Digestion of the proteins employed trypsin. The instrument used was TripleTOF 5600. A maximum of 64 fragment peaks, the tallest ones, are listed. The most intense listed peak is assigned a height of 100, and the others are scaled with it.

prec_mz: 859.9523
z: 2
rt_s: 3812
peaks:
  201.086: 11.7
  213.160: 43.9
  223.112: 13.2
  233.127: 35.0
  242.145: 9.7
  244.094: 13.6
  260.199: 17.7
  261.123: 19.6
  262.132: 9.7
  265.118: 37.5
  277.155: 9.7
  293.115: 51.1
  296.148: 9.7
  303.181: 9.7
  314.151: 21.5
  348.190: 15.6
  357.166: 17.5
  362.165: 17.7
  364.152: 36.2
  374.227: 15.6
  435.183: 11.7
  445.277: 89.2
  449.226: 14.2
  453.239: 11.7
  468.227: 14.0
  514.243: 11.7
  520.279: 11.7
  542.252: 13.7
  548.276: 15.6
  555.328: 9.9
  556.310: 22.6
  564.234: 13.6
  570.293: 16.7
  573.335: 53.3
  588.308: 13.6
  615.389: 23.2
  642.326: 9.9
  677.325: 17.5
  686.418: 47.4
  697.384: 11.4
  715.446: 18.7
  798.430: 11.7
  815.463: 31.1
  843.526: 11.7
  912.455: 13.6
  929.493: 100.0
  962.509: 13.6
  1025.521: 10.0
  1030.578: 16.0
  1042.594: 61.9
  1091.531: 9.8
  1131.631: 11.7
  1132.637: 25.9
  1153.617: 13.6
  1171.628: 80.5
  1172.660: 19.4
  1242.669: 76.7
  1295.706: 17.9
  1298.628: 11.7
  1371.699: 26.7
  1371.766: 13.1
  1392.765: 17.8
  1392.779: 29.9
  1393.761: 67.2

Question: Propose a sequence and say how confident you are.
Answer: AIYEAELNELQGQIK, probability 99%

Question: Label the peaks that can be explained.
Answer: 260.199 = y2+ +IK, 445.277 = y4+ +GQ, 573.335 = y5+ +Q, 686.418 = y6+ +L, 815.463 = y7+ +E, 929.493 = y8+ +N, 1042.594 = y9+ +L, 1171.628 = y10+ +E, 1242.669 = y11+ +A, 1371.699 = y12+ +E, 348.190 = b3+ +AIY, 548.276 = b5+ +EA, 677.325 = b6+ +E, 556.310 = y5-NH3+, 798.430 = y7-NH3+, 1153.617 = y10-H2O+, 520.279 = a5+, 201.086 = internal EA, 244.094 = internal NE, 265.118 = internal YE-CO, 277.155 = internal IY, 293.115 = internal YE, 364.152 = internal YEA

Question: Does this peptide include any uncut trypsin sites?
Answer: The peptide contains none.